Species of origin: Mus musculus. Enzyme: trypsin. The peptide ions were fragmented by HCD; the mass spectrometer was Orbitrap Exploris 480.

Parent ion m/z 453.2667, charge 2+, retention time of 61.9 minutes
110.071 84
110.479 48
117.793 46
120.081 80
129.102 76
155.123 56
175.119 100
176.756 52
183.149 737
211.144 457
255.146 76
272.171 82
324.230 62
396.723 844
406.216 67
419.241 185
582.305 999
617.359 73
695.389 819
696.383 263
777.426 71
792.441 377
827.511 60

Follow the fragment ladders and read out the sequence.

Converting the precursor at m/z 453.2667 (2+) to neutral mass gives 904.519 Da.

y ions, from the C-terminus, starting at water plus a proton (19.018):
y1 175.119: +156.101 = R
y2 272.171: +97.052 = P
y3 419.241: +147.070 = F
y4 582.305: +163.064 = Y
y5 695.389: +113.084 = L/I
y6 792.441: +97.052 = P
What remains between the final y ion and the whole peptide (MH+)? 113.09 = L/I

The b series goes from the N-terminus, and its starting value is a proton (1.007):
b2 211.144: +210.137 = maybe L/I + P; order not shown
b3 324.230: +113.086 = L/I

Peptide: LPLYFPR | calculated mass: 904.517 Da. The ladders do not distinguish L from I.

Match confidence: high, 99%
Fragment matches: 175.119 is y1 +R, 272.171 is y2 +P, 419.241 is y3 +F, 582.305 is y4 +Y, 695.389 is y5 +L, 792.441 is y6 +P, 396.723 is y6(2+), 211.144 is b2 +LP, 324.230 is b3 +L, 255.146 is y2-NH3, 183.149 is a2, 120.081 is Imm-F